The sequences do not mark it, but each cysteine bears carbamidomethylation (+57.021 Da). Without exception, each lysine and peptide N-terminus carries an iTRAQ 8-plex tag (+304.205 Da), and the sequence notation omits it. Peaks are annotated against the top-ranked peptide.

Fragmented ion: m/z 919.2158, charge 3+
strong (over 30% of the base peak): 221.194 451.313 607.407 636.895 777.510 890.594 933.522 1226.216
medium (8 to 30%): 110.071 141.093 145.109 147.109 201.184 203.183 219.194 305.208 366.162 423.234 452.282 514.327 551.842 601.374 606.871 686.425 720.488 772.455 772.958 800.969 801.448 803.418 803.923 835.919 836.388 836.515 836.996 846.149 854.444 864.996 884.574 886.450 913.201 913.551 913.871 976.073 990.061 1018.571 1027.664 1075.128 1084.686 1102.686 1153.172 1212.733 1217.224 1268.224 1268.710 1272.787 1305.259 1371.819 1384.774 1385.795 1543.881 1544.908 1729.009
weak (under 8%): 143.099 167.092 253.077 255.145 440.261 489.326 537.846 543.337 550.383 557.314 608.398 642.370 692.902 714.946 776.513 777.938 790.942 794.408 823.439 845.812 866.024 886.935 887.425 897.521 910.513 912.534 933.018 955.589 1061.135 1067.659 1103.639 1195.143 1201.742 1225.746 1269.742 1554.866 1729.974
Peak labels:
y1	451.31
y2	550.38
y3	607.41
y4	720.49
y5	777.51
y6	890.59
y7	1027.66
y7^2+	514.33
y8	1084.69
y10	1212.73
y10^2+	606.87
y12	1384.77
y12^2+	692.90
y14	1554.87
y14^2+	777.94
b1	452.28
b2	884.57
b4	1102.69
b4^2+	551.84
b5	1201.74
b5^2+	601.37
b6	1272.79
b6^2+	636.90
b7^2+	686.43
b8^2+	714.95
b9	1543.88
b9^2+	772.46
b10^2+	800.97
b12	1729.01
b12^2+	865.00
b13^2+	933.52
b14^2+	990.06
b15^2+	1018.57
b16^2+	1075.13
b17^2+	1103.64
b18^2+	1153.17
y8-NH3	1067.66
b4-NH3^2+	543.34
parent-H2O^3+	913.20
parent-NH3^3+	913.55
immonium H	110.07
b9^2+ 13C	772.96
What it could be:
- FKAFVAVGDGAGHIGLGVK (very high, 99%)
PTMs: only the fixed ones
Molecular formula: C107[13C]21H207N32[15N]3O31
Share of listed intensity explained: 53%
Taxon: Phaeodactylum tricornutum
Order taken from the database: A3-F4

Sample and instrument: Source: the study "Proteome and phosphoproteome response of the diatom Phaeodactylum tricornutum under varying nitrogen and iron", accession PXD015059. Species: Phaeodactylum tricornutum. Conditions of this sample: material: cells. Protein digestion was performed with trypsin. The spectra were recorded on LTQ Orbitrap Velos.